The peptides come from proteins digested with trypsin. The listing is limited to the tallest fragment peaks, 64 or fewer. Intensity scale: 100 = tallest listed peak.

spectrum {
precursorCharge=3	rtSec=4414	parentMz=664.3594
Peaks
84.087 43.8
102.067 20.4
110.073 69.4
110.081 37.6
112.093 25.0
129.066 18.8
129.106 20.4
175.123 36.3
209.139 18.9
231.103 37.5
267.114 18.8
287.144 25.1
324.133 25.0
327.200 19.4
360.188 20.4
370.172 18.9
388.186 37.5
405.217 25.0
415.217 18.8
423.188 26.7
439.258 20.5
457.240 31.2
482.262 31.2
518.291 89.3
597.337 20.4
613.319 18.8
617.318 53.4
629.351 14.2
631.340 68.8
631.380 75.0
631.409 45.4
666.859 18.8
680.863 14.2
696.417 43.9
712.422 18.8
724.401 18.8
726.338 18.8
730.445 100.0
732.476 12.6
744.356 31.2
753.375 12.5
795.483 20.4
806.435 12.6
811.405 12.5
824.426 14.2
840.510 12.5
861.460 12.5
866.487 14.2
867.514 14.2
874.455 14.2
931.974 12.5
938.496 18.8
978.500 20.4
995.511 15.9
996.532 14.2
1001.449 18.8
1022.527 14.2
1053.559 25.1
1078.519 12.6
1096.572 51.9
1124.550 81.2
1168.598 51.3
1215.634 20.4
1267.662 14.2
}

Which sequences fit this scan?
KGDRPAVVN[Deamidated]GEHVIITER - 99%

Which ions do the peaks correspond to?
730.445: y6, 518.291: y4, 1124.550: b11, 631.380: y5, 110.073: imm. H, 1096.572: a11, 1168.598: y10, 388.186: y3-17, 482.262: internal-PAVVN[Deamidated], 1053.559: y9, 405.217: y3, 978.500: b10-17, 712.422: y6-18, 724.401: b7, 938.496: b9, 995.511: b10, 680.863: b13(2+), 867.514: y7, 996.532: y8, 1267.662: y11, 931.974: y17(2+)

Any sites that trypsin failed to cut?
1 left uncut: after K1.

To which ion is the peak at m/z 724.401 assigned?
The ion b7 accounts for m/z 724.401: the first 7 residues (KGDRPAV), charge 1+.

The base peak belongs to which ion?
Peak m/z 730.445 -> y6: the last 6 residues (VIITER), charge 1+.